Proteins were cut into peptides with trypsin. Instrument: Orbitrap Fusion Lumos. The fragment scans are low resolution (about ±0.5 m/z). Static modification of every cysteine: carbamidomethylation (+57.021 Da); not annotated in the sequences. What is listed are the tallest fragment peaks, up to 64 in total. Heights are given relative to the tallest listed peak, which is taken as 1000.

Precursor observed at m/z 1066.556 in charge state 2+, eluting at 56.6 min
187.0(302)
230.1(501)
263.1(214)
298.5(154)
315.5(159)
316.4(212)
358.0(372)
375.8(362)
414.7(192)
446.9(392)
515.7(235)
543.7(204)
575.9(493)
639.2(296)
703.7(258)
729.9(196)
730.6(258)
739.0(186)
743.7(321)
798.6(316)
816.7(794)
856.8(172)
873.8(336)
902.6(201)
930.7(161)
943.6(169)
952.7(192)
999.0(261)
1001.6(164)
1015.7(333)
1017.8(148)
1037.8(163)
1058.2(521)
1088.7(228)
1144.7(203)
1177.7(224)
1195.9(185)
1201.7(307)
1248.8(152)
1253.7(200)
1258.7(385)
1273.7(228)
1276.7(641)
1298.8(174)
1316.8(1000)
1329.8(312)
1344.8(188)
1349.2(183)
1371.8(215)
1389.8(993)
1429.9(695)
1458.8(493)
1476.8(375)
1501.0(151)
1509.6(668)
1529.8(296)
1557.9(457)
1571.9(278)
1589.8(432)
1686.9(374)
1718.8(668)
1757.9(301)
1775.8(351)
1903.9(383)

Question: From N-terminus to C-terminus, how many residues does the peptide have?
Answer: 20 amino acid residues.

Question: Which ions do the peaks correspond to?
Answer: 739.0: b14^2+; 816.7: b7; 856.8: y8; 902.6: a9; 930.7: b9; 952.7: b18^2+; 1177.7: b11; 1258.7: b12-18; 1276.7: b12; 1298.8: y13-18; 1316.8: y13; 1371.8: b13-18; 1389.8: b13; 1429.9: y14; 1458.8: b14-18; 1476.8: b14; 1557.9: y15; 1571.9: b15-18; 1589.8: b15; 1686.9: y16; 1718.8: b16; 1757.9: y17; 1775.8: b17; 1903.9: b18

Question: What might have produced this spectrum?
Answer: CTLAEKLGGSCVISLEGKPL
Confidence: high, 99%